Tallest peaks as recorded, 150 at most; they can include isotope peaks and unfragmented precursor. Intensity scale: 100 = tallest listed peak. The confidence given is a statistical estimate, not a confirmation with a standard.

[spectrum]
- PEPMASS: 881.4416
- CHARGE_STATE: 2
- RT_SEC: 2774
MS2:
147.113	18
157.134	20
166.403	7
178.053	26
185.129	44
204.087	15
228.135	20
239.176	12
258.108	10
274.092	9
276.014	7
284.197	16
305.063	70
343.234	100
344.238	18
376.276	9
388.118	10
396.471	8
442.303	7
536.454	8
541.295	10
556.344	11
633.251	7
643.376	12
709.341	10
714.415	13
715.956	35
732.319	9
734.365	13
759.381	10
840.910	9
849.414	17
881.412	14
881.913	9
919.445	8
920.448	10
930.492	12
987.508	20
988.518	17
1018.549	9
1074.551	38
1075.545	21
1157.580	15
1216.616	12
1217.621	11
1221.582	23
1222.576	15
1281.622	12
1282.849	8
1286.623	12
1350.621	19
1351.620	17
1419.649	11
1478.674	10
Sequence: ALVQEM(+15.99)SGSEASNVPVK
Chance of being right: 0.99
Close rivals: -
Chemical formula: C73H124N20O28S | Precursor mass error: +4.1 ppm | Matched intensity: 58% | Bonds covered: 13 of 16 | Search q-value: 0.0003 | Neutral mass: 1760.869 Da
Ions assigned: 343.234 (y3), 185.129 (b2), 1074.551 (y11), 1221.582 (y12), 1075.545 (y11+i), 228.135 (internal VQ), 987.508 (y10), 157.134 (a2), 1350.621 (y13), 147.113 (y1), 344.238 (y3+i), 1351.620 (y13+i), 988.518 (y10+i), 284.197 (b3), 1157.580 (y12-CH4SO), 1222.576 (y12+i), 714.415 (y7), 1286.623 (y13-CH4SO), 930.492 (y9), 643.376 (y6), 1419.649 (b14), 556.344 (y5), 258.108 (internal QE), 541.295 (b5), 1478.674 (y14), 442.303 (y4)

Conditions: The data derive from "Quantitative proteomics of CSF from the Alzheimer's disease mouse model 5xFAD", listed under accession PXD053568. Species sampled: Mus musculus. The sample: material: cerebrospinal fluid. The sample was digested using trypsin. Which instrument and fragmentation? Q Exactive HF and HCD.